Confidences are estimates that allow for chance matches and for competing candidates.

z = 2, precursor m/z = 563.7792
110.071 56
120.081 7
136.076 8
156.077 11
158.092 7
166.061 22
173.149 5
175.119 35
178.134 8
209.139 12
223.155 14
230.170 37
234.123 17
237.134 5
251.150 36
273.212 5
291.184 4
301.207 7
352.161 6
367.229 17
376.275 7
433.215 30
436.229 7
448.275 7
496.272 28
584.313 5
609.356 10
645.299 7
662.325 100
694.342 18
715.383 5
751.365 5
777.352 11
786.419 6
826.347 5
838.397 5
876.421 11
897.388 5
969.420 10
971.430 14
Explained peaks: y1 = 175.119 | y4 = 433.215 | y7 = 826.347 | b1 = 301.207 | b2 = 448.275 | b4 = 694.342 | b5 = 751.365 | b6 = 838.397 | y1-17 = 158.092 | a1 = 273.212 | immonium F = 120.081 | cleaved tag = 230.170
ID: [TMT6plex]-AFMDGSNR
ID confidence: 0.99
Elemental formula: C44[13C]4H76N13[15N]O15S
Intensity explained: 27%
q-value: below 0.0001
Observed mass: 1125.544 Da

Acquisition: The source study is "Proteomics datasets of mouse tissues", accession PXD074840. Organism of origin: Mus musculus. Experimental condition: strain: C57BL/6N; sex: male and female mixed in TMT set. Protein digestion was performed with trypsin. Mass spectrometer Orbitrap Exploris 240, fragmentation HCD.